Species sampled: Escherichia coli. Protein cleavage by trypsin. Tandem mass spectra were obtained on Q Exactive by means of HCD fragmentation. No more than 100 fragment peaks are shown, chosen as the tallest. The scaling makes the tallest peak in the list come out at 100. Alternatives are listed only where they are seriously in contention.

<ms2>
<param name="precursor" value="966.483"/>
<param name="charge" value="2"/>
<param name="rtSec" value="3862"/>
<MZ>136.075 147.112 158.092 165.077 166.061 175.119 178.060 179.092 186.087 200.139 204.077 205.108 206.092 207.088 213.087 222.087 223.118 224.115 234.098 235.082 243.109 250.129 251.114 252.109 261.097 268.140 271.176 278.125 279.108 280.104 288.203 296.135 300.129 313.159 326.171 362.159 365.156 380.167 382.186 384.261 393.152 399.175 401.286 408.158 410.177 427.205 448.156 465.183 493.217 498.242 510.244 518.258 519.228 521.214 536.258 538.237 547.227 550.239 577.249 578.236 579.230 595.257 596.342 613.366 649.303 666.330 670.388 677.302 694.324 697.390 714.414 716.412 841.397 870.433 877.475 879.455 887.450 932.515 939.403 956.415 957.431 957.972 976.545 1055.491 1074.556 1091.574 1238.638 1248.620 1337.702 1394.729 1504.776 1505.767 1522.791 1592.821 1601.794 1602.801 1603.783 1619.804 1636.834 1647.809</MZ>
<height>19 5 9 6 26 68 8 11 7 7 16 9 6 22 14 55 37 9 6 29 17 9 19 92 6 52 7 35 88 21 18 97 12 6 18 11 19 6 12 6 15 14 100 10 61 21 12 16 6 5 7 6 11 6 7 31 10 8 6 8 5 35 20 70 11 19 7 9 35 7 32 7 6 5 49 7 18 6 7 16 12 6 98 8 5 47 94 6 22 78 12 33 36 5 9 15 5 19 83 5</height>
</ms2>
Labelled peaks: 175.119 -> y1+ | 288.203 -> y2+ | 401.286 -> y3+ | 613.366 -> y5+ | 714.414 -> y6+ | 877.475 -> y7+ | 976.545 -> y8+ | 1091.574 -> y9+ | 1238.638 -> y10+ | 1337.702 -> y11+ | 1394.729 -> y12+ | 1522.791 -> y13+ | 1636.834 -> y14+ | 887.450 -> y15++ | 296.135 -> b2+ | 410.177 -> b3+ | 538.237 -> b4+ | 595.257 -> b5+ | 694.324 -> b6+ | 841.397 -> b7+ | 956.415 -> b8+ | 1055.491 -> b9+ | 158.092 -> y1-NH3+ | 271.176 -> y2-NH3+ | 384.261 -> y3-NH3+ | 596.342 -> y5-NH3+ | 697.390 -> y6-NH3+ | 1504.776 -> y13-H2O+ | 1505.767 -> y13-NH3+ | 1619.804 -> y14-NH3+ | 278.125 -> b2-H2O+ | 393.152 -> b3-NH3+ | 521.214 -> b4-NH3+ | 577.249 -> b5-H2O+ | 578.236 -> b5-NH3+ | 677.302 -> b6-NH3+ | 939.403 -> b8-NH3+ | 268.140 -> a2+ | 382.186 -> a3+ | 510.244 -> a4+ | 666.330 -> a6+ | 957.972 -> precursor-NH3++ | 186.087 -> internal QG | 213.087 -> internal PD | 224.115 -> internal HN-CO | 243.109 -> internal NQ | 252.109 -> internal HN | 300.129 -> internal NQG | 326.171 -> internal PDI | 380.167 -> internal HNQ | 136.075 -> imm Y
Matches: {"(+57.02)-THNQGVFDVYTPDILR": 0.90}
Elemental formula: C86H130N24O27; Theoretical neutral mass: 1930.9537 Da; Explained intensity: 71%; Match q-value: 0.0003; Organism: Escherichia coli; Residues whose order the peaks leave open: P12-D13